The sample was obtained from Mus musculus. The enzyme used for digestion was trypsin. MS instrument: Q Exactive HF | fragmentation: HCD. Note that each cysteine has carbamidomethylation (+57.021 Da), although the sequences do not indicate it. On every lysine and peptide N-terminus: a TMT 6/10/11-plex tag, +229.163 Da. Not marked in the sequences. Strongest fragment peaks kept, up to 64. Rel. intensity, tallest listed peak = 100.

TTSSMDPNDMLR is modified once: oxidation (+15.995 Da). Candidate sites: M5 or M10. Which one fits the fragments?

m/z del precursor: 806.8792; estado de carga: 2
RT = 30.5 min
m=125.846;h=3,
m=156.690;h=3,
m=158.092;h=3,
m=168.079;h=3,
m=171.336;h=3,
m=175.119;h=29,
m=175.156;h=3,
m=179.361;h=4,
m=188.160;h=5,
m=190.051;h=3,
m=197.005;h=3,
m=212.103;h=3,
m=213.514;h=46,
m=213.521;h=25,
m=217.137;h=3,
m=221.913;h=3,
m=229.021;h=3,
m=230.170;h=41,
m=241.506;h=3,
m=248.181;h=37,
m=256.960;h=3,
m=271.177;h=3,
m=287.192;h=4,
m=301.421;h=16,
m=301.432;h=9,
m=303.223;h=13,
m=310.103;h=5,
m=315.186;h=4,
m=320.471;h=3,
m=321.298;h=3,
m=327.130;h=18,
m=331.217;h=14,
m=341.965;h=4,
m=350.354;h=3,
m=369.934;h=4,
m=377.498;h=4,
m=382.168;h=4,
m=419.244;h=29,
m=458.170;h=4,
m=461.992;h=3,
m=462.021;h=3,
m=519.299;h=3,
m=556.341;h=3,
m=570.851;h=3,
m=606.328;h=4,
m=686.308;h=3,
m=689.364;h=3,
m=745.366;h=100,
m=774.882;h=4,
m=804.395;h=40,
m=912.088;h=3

When tested against y3 at 419.244 and y6 at 745.366, the placement at M5 holds and the placement at M10 does not. The answer is M5, corresponding to TTSSM[+15.9949]DPNDMLR.

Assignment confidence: 0.95
What each peak is:
175.119: y1
419.244: y3
745.366: y6
331.217: b1
519.299: b3
606.328: b4
158.092: y1-17
271.177: y2-17
689.364: b5-64
804.395: b6-64
303.223: a1
774.882: prec-64^2+
327.130: internal DPN
458.170: internal PNDM
230.170: tag ion